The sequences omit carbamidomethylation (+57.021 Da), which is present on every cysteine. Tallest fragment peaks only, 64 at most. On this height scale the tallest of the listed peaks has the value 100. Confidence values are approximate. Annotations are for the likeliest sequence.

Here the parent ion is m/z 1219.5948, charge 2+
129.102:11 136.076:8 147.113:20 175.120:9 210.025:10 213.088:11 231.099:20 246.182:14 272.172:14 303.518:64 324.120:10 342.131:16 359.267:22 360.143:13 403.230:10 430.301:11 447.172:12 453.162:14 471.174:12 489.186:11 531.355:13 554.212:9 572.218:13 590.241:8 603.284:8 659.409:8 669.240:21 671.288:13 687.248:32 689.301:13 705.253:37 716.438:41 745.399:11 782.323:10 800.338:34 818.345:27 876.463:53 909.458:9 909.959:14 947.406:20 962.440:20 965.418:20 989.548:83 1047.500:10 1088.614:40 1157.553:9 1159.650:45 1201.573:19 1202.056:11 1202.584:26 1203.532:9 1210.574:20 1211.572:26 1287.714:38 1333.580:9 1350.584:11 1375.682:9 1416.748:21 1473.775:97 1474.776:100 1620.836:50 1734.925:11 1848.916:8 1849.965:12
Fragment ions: y1 +K (147.113); y2 +V (246.182); y3 +L (359.267); y4 +A (430.301); y5 +T (531.355); y7 +GA (659.409); y8 +G (716.438); y9 +C (876.463); y10 +L (989.548); y11 +V (1088.614); y12 +A (1159.650); y13 +Q (1287.714); y14 +E (1416.748); y15 +G (1473.775); y16 +F (1620.836); b3 +EET (360.143); b4 +E (489.186); b5 +T (590.241); b6 +D (705.253); b7 +L (818.345); b8 +F (965.418); b12 (1350.584); y1-H2O (129.102); b3-H2O (342.131); b4-H2O (471.174); b5-H2O (572.218); b6-H2O (687.248); b7-H2O (800.338); b8-H2O (947.406); a2 (231.099); parent-H2O^2+ (1210.574); int TETD (447.172); y15 isotope (1474.776)
Candidates, best first:
#1 EETETDLFGEQAVLCGGATALVK, 0.98
PTMs: only the fixed ones; Formula: C104H168N26O39S; Error: +2.8 ppm; Bonds covered: 19 of 22; Precursor neutral mass: 2437.175 Da; Stretches of unproven order: E1-T3, G17-A18

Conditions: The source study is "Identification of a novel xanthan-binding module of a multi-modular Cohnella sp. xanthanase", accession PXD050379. The sample was obtained from Cohnella sp. Experimental condition: strain: 56 VKM B-36720; genome: JAZDQE000000000; material: culture supernatant (secretome); extract: in-gel tryptic digest. Protein digestion was performed with trypsin. Instrument: Q Exactive HF; fragmentation: HCD.